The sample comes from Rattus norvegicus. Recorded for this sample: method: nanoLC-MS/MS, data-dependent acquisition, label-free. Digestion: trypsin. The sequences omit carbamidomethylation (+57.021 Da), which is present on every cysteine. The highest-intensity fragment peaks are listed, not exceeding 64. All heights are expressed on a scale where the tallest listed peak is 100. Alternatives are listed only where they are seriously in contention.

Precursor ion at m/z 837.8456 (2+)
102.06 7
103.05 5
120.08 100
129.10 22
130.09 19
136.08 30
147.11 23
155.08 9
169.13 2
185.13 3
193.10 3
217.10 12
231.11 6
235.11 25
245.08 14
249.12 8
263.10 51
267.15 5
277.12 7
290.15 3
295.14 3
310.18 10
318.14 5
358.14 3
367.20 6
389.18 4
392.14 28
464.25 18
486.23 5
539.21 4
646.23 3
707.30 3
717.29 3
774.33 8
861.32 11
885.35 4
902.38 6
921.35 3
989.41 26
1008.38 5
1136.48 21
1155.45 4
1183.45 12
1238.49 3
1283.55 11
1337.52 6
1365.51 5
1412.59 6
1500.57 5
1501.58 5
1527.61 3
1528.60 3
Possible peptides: no reliable match